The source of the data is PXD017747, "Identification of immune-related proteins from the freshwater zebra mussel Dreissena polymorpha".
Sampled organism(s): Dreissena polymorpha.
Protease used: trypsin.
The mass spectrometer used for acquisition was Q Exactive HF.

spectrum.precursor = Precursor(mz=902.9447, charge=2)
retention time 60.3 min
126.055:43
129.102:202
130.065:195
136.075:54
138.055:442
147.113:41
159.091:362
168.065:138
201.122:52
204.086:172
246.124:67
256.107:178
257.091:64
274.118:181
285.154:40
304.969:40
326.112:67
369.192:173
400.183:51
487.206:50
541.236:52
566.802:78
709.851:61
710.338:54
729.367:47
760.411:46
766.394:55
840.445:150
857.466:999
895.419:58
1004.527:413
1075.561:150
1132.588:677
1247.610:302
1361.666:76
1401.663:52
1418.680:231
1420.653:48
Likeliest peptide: WSLGNN[+0.9840]GAFPTC[+57.0215]RPVK [99%]
Chemical formula: C80H121N23O23S | Precursor error: +1.2 ppm | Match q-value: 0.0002 | Neutral mass: 1803.875 Da
Assignments:
147.113  y1
760.411  y6
857.466  y7
1004.527  y8
1075.561  y9
1132.588  y10
566.802  y10²⁺
1247.610  y11
1361.666  y12
1418.680  y13
709.851  y13²⁺
766.394  y14²⁺
274.118  b2
129.102  y1-H2O
840.445  y7-NH3
1401.663  y13-NH3
256.107  b2-H2O
369.192  b3-H2O
541.236  b5-NH3
246.124  a2
201.122  internal SL
285.154  internal LGN
400.183  internal LGNN[+0.9840]
159.091  immonium W